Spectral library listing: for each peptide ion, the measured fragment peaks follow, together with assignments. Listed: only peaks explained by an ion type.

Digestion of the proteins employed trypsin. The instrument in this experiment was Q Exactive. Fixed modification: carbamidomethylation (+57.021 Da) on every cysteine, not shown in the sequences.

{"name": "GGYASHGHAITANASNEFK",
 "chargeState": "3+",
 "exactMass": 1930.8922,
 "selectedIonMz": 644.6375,
 "peaks": [[102.054,1,"imm E"],[110.072,12,"imm H"],[129.102,10,"y1-H2O+"],[130.086,6,"y1-NH3+"],[136.075,100,"imm Y"],[145.097,4,"TA-CO internal"],[147.112,11,"y1+"],[158.092,2,"AN-CO internal"],[159.077,1,"AS internal"],[167.092,2,"HG-CO internal"],[173.092,3,"TA internal"],[186.087,4,"AN internal"],[195.087,6,"HG internal"],[202.081,2,"SN internal"],[225.097,2,"SH internal"],[244.093,2,"NE internal"],[266.124,3,"GHA internal"],[278.112,10,"b3+"],[287.135,2,"TAN internal"],[294.180,12,"y2+"],[331.123,3,"SNE internal"],[405.215,3,"y3-H2O+"],[476.221,1,"b10++"],[537.268,4,"y4+"],[624.299,5,"y5+"],[695.334,4,"y6+"],[739.327,24,"a8+"],[767.321,30,"b8+"],[809.375,7,"y7+"],[810.365,22,"a9+"],[838.356,39,"b9+"],[880.414,7,"y8+"],[981.453,15,"y9+"],[1034.478,9,"b11-H2O+"]]}
Confidence: 0.99

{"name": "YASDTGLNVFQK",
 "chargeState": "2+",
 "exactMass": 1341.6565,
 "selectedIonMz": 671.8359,
 "peaks": [[101.072,2,"imm Q"],[120.081,7,"imm F"],[129.102,8,"y1-H2O+"],[130.086,6,"y1-NH3+"],[136.076,100,"imm Y"],[147.113,8,"y1+"],[159.077,2,"AS internal"],[203.066,3,"SD internal"],[207.113,66,"a2+"],[217.082,2,"DT internal"],[228.134,3,"LN internal"],[235.108,29,"b2+"],[257.161,6,"y2-H2O+"],[258.145,10,"y2-NH3+"],[275.172,7,"y2+"],[276.135,7,"FQ internal"],[285.156,4,"GLN internal"],[286.103,2,"SDT-H2O internal"],[304.114,2,"SDT internal"],[322.140,3,"b3+"],[361.188,2,"NVF internal"],[384.225,3,"GLNV internal"],[386.205,4,"TGLN internal"],[422.240,29,"y3+"],[521.309,11,"y4+"],[618.325,3,"y5-NH3+"],[635.352,16,"y5+"],[748.436,7,"y6+"],[805.457,23,"y7+"],[906.506,24,"y8+"],[1021.534,10,"y9+"],[1108.566,30,"y10+"],[1179.603,8,"y11+"]]}
Confidence: 0.99

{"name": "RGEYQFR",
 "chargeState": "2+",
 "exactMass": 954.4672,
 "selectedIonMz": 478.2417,
 "peaks": [[84.045,4,"imm E-H2O"],[101.072,2,"imm Q"],[112.087,4,"imm R-NH3"],[120.081,7,"imm F"],[136.076,2,"imm Y"],[157.109,2,"y1-H2O+"],[158.093,6,"y1-NH3+"],[175.119,10,"y1+"],[305.161,2,"y2-NH3+"],[326.146,1,"b3-NH3+"],[343.173,5,"b3+"],[489.210,2,"b4-NH3+"],[506.236,7,"b4+"],[606.301,4,"a5+"],[613.310,6,"y4+"],[617.268,6,"b5-NH3+"],[634.296,9,"b5+"],[742.358,2,"y5+"],[753.368,8,"a6+"],[764.336,2,"b6-NH3+"],[781.363,2,"b6+"],[782.352,1,"y6-NH3+"],[799.375,14,"y6+"],[955.475,100,"prec+"]]}
Confidence: 0.99

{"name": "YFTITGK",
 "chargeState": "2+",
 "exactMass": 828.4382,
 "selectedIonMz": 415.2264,
 "peaks": [[120.080,31,"imm F"],[129.102,12,"y1-H2O+"],[130.086,6,"y1-NH3+"],[136.076,100,"imm Y"],[147.112,9,"y1+"],[186.123,4,"y2-H2O+"],[187.143,12,"TI-CO internal"],[204.134,18,"y2+"],[215.138,6,"TI internal"],[221.128,2,"FT-CO internal"],[231.112,1,"FT-H2O internal"],[249.122,3,"FT internal"],[283.143,21,"a2+"],[287.171,2,"y3-H2O+"],[305.181,38,"y3+"],[418.267,5,"y4+"],[519.314,14,"y5+"],[648.365,2,"y6-H2O+"],[666.379,6,"y6+"]]}
Confidence: 0.99